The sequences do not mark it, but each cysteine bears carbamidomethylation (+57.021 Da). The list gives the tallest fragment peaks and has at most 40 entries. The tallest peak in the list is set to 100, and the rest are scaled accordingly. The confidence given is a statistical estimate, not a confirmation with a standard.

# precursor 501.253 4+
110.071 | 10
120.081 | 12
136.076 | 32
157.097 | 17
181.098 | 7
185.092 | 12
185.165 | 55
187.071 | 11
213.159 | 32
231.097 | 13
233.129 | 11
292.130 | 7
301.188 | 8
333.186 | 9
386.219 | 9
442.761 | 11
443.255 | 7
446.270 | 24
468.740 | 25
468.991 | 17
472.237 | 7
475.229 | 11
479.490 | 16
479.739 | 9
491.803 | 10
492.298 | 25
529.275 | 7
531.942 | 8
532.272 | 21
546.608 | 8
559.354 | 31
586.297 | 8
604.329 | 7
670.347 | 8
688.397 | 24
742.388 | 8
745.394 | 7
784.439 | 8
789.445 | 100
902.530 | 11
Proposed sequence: unknown
Neutral mass: 2000.983 Da

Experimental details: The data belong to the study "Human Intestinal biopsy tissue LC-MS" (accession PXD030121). Taxonomy: Homo sapiens. Sample details: material: colon biopsy tissue; clinical group: severe ulcerative colitis; treatment: none (no infliximab history). The proteins underwent trypsin digestion. Measured on Orbitrap Exploris 480 (HCD).